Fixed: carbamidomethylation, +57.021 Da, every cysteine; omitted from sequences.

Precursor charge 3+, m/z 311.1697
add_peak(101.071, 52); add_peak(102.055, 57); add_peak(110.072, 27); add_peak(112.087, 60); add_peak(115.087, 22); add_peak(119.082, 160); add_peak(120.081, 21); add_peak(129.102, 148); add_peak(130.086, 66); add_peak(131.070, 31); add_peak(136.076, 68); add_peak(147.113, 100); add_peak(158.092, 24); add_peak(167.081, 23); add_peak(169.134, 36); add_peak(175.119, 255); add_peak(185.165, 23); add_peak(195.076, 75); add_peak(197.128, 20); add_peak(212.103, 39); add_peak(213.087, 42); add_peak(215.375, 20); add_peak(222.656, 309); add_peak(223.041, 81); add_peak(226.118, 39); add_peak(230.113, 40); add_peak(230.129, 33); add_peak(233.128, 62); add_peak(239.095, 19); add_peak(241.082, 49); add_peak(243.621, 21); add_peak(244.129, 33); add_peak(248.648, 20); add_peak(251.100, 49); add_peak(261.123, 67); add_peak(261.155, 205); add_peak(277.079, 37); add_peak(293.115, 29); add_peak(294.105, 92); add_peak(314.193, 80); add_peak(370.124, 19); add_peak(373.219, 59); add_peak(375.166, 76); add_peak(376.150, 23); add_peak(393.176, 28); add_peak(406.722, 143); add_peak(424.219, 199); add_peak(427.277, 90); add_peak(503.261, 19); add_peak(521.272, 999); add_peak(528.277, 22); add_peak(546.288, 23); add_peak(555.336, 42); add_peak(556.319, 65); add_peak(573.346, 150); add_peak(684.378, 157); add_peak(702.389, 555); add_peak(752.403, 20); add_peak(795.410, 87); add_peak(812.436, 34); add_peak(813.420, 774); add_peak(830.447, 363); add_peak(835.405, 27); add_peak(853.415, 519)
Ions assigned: 175.119 y1 +R, 222.656 y3^2+ +LR, 573.346 y4 +E, 702.389 y5 +E, 830.447 y6 +Q, 230.113 b2 +TQ, 158.092 y1-17, 314.193 y2-17, 427.277 y3-17, 555.336 y4-18, 556.319 y4-17, 684.378 y5-18, 812.436 y6-18, 813.420 y6-17, 406.722 y6-18^2+, 212.103 b2-18, 213.087 b2-17, 528.277 internal EELR, 101.071 imm. Q, 102.055 imm. E, 112.087 imm. R-17
Putative IDs:
  TQEELRR: 0.99
Molecular formula: C37H66N14O14; Order taken from the database: L5-R6

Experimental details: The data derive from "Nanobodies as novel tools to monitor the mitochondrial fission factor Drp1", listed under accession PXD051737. Source organism: Homo sapiens. Sample conditions: strain: U2OS; material: cell lysate pull-down (bound fraction); extract: nanotrap immunoprecipitation. Cleavage enzyme: trypsin. Measurements were performed with Q Exactive HF as the instrument. These are deconvoluted peaks, so an ion of higher charge, the precursor included, can appear at its 1+ m/z.